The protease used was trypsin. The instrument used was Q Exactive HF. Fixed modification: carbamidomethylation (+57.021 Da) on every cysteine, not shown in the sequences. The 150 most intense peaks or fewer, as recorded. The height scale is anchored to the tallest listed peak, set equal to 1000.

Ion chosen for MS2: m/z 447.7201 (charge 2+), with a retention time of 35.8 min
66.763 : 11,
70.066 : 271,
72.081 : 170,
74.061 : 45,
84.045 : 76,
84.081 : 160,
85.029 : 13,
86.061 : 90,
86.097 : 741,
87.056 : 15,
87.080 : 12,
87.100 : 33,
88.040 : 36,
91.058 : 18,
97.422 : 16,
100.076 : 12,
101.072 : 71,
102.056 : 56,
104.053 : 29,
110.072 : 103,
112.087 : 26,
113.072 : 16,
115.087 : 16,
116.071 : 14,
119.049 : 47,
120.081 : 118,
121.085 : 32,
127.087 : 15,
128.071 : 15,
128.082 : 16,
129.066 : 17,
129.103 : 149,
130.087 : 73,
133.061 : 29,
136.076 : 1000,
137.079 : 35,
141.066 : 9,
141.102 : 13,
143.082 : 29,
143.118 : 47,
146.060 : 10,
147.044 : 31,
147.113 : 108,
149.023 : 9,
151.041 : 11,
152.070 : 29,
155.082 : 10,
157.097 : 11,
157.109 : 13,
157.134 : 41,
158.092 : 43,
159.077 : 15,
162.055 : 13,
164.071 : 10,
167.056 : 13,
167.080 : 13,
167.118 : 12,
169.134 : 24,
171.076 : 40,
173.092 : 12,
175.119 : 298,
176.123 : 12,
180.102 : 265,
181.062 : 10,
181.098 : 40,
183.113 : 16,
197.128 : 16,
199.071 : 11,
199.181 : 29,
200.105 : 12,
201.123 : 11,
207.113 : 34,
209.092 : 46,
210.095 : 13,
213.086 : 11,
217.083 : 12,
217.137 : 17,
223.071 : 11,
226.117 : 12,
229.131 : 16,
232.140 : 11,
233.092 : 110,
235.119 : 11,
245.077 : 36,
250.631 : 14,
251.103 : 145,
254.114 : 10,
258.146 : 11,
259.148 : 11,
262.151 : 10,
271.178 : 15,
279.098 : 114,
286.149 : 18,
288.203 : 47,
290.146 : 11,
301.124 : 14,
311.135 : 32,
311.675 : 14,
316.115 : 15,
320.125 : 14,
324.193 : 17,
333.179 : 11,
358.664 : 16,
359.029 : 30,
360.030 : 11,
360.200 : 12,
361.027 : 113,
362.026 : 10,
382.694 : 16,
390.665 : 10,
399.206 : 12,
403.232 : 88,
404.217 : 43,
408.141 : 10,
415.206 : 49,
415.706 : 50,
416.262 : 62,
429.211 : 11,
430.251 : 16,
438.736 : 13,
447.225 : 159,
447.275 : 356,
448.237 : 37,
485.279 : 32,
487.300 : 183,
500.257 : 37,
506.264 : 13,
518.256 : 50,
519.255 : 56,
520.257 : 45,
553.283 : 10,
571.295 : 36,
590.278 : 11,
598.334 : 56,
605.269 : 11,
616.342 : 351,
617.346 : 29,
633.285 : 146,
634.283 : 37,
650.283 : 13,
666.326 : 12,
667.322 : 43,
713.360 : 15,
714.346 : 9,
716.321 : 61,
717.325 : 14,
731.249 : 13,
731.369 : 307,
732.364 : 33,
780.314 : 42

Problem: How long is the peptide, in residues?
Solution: Its length is 7 residues.

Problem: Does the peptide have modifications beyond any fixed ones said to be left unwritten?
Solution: No, none to report.

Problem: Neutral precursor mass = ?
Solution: 893.426 Da, where the mass equals 2 times (m/z − 1.00728).

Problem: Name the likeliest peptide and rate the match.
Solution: {"YDEAQLR": "99%"}

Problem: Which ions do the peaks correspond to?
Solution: imm(E-18) at 84.045; imm(L/I) at 86.097; imm(L/I) iso1 at 87.100; imm(D) at 88.040; imm(Q) at 101.072; imm(E) at 102.056; imm(R-17) at 112.087; imm(Y) at 136.076; imm(Y) iso1 at 137.079; y(1)-18 at 157.109; y(1)-17 at 158.092; y(1) at 175.119; y(1) iso1 at 176.123; int. AQ at 200.105; int. DE-28 at 217.083; int. DE at 245.077; a(2) at 251.103; y(2)-17 at 271.178; b(2) at 279.098; y(2) at 288.203; int. DEA at 316.115; b(3) at 408.141; y(3) at 416.262; y(4) at 487.300; y(5)-18 at 598.334; y(5) at 616.342; y(5) iso1 at 617.346; y(6)-18 at 713.360; y(6)-17 at 714.346; y(6) at 731.369

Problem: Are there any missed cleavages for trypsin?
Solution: There are none.